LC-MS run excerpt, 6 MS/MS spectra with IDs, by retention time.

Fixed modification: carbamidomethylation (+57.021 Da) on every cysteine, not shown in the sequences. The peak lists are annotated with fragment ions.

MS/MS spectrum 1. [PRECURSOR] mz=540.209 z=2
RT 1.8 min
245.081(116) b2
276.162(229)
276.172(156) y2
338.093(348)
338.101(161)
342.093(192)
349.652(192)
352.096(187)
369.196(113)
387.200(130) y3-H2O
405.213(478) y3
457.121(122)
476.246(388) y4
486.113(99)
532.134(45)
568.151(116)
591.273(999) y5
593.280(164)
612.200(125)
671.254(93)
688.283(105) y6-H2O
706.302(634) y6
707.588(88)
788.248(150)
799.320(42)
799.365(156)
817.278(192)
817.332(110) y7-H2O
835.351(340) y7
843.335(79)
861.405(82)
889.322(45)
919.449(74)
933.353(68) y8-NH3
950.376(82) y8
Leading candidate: EDEDDAETR 99%

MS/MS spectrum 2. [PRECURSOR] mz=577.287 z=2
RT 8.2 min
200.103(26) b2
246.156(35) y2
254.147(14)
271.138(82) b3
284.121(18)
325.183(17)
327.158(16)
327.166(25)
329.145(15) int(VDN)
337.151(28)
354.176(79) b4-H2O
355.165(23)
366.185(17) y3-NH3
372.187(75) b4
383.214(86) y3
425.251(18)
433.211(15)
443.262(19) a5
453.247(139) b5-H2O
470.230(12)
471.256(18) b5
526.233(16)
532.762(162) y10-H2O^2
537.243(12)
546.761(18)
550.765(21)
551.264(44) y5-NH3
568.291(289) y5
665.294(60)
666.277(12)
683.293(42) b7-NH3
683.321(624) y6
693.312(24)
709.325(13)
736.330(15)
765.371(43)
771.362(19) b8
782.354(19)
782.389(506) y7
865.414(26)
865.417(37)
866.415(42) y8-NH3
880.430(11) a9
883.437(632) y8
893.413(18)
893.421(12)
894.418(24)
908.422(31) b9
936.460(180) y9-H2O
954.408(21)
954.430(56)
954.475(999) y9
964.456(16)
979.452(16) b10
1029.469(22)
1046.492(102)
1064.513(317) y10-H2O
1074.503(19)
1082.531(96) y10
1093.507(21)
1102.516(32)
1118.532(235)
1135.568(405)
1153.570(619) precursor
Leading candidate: AQATVDNAHAR 99%

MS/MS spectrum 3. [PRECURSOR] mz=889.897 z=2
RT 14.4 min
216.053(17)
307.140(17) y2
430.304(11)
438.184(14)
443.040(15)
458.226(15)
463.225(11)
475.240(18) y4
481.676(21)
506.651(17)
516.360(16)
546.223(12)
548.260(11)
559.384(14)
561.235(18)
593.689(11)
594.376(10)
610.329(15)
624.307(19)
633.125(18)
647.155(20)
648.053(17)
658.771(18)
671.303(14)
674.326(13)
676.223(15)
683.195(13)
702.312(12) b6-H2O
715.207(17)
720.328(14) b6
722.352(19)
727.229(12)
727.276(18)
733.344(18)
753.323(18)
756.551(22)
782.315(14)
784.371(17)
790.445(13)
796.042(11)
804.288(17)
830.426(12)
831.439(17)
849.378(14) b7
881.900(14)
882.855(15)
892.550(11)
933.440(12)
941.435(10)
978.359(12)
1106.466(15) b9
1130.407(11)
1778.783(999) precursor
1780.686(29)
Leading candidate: VYDREGEPCPTPACK 90%

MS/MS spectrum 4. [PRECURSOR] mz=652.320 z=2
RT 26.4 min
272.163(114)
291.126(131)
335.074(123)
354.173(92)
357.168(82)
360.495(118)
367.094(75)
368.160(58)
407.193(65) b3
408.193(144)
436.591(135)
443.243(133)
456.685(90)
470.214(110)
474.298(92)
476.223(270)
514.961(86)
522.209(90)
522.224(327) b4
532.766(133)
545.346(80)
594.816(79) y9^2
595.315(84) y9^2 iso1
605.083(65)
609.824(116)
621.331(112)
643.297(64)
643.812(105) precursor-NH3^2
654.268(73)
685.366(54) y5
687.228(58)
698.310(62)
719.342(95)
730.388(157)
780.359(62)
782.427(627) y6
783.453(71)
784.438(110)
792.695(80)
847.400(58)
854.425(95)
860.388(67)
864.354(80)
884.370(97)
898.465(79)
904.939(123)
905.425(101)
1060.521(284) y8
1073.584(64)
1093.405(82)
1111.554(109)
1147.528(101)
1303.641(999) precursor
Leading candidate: DKYDPVWQPR 90%

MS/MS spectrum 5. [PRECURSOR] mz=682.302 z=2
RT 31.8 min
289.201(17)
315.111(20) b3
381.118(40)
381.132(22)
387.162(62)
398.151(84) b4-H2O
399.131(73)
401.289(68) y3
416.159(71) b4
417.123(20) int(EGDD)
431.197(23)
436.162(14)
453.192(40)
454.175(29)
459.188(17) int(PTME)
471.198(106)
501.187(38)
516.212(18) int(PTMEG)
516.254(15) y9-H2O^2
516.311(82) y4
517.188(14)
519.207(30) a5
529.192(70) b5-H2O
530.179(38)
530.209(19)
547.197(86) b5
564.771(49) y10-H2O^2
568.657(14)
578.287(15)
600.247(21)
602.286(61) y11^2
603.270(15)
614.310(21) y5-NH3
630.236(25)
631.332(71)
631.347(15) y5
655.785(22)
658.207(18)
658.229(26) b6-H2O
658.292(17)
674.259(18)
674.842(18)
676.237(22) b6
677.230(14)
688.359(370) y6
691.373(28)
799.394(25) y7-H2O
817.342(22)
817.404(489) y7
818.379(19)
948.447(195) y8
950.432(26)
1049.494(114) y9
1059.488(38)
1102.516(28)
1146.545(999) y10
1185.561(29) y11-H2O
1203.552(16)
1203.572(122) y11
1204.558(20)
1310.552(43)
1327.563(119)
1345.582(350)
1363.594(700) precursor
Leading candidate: CGPTMEGDDLLR 99%

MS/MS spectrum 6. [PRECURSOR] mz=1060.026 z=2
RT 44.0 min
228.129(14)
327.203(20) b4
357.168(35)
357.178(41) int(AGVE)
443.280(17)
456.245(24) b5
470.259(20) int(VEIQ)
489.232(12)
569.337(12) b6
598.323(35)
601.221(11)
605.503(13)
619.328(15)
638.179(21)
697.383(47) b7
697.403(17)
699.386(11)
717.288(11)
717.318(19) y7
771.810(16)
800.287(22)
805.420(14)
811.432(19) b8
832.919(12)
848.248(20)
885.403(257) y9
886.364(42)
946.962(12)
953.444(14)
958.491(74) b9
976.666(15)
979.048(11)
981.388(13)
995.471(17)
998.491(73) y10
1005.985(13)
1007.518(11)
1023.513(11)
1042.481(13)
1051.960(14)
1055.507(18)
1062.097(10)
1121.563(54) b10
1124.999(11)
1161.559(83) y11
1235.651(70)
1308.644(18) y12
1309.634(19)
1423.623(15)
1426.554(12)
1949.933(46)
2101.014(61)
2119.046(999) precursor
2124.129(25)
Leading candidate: VAGVEIQNFYIPAGGDTPDR 90%

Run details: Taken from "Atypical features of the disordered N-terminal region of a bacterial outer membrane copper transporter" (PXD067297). Taxonomy: Caulobacter vibrioides NA1000. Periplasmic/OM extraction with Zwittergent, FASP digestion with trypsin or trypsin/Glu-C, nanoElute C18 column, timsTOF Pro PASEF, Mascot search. The proteins were cleaved with trypsin. Run on timsTOF Pro.